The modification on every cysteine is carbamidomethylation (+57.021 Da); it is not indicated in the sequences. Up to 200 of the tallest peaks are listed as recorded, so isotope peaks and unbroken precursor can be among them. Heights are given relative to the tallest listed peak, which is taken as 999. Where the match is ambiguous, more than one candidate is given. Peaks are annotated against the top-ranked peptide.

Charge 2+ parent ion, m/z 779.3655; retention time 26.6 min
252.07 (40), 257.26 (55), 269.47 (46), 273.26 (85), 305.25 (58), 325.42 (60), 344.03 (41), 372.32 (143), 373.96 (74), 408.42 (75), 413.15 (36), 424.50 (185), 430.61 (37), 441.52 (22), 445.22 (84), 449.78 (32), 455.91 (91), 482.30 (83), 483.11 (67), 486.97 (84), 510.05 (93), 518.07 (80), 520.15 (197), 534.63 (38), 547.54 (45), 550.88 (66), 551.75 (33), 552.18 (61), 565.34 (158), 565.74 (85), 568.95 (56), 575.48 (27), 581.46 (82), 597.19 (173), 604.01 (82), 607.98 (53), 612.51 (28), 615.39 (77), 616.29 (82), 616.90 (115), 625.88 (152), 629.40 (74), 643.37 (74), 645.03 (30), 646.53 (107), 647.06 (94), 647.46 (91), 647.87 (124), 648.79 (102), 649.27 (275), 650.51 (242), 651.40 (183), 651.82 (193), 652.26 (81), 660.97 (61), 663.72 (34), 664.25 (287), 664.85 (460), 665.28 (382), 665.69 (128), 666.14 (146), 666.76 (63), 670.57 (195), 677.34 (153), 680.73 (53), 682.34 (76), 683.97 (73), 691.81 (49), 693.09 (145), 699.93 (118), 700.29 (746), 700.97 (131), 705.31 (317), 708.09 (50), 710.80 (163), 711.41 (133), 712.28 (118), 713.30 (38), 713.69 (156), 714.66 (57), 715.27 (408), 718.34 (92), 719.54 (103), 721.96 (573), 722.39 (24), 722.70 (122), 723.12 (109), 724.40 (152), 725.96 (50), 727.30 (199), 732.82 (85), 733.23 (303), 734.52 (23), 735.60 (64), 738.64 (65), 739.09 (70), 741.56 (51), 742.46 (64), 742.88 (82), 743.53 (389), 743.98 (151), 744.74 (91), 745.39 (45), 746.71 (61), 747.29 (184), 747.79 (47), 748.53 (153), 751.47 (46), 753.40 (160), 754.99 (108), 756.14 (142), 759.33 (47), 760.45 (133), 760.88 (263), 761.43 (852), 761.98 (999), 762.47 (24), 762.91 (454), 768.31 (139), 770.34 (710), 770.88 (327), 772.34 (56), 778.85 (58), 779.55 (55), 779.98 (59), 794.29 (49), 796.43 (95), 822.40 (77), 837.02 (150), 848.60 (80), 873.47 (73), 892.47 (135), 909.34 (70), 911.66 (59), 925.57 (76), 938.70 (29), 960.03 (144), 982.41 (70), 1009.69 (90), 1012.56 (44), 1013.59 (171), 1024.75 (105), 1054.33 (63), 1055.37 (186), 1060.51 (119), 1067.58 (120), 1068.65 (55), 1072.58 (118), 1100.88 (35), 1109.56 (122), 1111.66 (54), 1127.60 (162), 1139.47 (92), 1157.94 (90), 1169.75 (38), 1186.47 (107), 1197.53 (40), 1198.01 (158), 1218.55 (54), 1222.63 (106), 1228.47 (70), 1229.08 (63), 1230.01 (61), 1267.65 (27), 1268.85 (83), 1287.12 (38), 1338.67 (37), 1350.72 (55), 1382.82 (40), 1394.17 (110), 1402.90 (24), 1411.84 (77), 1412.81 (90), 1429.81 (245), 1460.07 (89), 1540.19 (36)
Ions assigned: 372.32 y3; 649.27 y5; 796.43 y6; 925.57 y7; 1012.56 y8; 1127.60 y9; 700.29 y12++; 273.26 b3; 909.34 b9; 1072.58 b10; 1186.47 b11; 257.26 y2-H2O; 1109.56 y9-H2O; 1267.65 y11-H2O; 413.15 b5-H2O; 616.29 b7-NH3; 1054.33 b10-H2O; 1055.37 b10-NH3; 770.34 parent-H2O++
Top candidate: GTNGTDSEFYNPKK
P(correct): 0.99
Close rivals: none
Modified residues: none; Calculated monoisotopic mass: 1556.7107 Da; Precursor error: +3.7 ppm; Observed mass: 1556.716 Da; Residues the ladder does not order: G1-T2, G4-T5, P12-K14

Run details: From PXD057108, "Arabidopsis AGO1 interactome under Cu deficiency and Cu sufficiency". Material from Arabidopsis thaliana was analysed. The study searches for proteins interacting with ARGONAUTE 1 (AGO1) in Arabidopsis seedlings grown under copper deficiency or copper sufficiency. Twin-Strep-tagged AGO1 complexes from independent transgenic lines were affinity purified and identified by tandem MS, with a TST-GFP line as a control for nonspecific binding. The enzyme used for digestion was trypsin. Measured on Orbitrap Fusion (CID). The fragment scans are low resolution (about ±0.5 m/z).